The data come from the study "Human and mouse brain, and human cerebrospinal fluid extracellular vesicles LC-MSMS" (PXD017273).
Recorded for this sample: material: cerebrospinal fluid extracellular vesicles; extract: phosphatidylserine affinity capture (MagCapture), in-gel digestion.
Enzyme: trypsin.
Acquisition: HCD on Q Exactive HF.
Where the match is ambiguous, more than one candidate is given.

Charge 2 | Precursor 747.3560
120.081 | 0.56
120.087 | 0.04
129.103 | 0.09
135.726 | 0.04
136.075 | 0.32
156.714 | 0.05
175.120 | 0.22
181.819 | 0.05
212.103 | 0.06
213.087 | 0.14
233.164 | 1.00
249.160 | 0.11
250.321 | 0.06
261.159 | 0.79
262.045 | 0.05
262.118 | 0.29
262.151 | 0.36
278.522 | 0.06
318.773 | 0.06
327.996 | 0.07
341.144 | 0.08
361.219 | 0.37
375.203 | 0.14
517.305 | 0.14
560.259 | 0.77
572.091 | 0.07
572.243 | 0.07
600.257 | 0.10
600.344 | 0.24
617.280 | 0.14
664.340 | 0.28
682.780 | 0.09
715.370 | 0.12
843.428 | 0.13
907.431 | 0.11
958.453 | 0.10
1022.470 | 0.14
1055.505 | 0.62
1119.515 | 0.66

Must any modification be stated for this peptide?
Yes. On the peptide: oxidation on M8.

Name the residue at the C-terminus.
Residue: arginine (R).

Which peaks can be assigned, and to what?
{"y1": 175.120, "y2": 262.151, "y3": 361.219, "y5": 517.305, "y6": 664.340, "y8": 907.431, "y9": 1022.470, "y10": 1119.515, "y10++": 560.259, "y11++": 617.280, "b2": 261.159, "b3": 375.203, "y6-CH4SO": 600.344, "y7-CH4SO": 715.370, "y8-CH4SO": 843.428, "y9-CH4SO": 958.453, "y10-CH4SO": 1055.505, "a2": 233.164, "internal-NP": 212.103, "internal-PD": 213.087, "internal-FN": 262.118, "internal-PDQ": 341.144, "imm F": 120.081}

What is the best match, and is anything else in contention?
IFNPDQDM[Oxidation]GVVSR (firm, 99%)

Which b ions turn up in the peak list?
b2 and b3.

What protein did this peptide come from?
Isoform S of Pituitary adenylate cyclase-activating polypeptide type I receptor (ADCYAP1R1, P41586-3, Homo sapiens), residues 83 to 95.

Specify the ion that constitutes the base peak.
The peak at m/z 233.164 is the ion a2, which here means the first 2 residues (IF), charge 1+, minus CO.

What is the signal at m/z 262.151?
m/z 262.151 is assigned as y2, that is, the last 2 residues (SR), charge 1+.